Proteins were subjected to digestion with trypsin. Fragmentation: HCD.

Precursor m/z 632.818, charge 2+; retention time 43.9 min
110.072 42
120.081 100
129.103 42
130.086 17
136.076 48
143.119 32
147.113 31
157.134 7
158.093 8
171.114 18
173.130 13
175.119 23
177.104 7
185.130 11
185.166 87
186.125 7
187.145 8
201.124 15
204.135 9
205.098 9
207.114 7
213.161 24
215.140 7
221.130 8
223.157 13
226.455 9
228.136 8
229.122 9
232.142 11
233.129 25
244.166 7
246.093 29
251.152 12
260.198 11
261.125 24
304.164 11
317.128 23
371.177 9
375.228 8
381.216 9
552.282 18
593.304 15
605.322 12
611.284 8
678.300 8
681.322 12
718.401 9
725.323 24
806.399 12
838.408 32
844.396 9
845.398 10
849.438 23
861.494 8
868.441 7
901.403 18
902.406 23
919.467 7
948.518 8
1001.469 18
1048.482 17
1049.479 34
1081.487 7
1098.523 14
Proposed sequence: MNAVMLTEDIK
Estimated confidence: 90%
Other contenders: -
Modifications: none; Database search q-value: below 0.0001; Neutral mass: 1263.621 Da
Marked peaks:
147.11  y(1)
260.20  y(2)
375.23  y(3)
605.32  y(5)
718.40  y(6)
849.44  y(7)
948.52  y(8)
246.09  b(2)
317.13  b(3)
129.10  y(1)-H2O
130.09  y(1)-NH3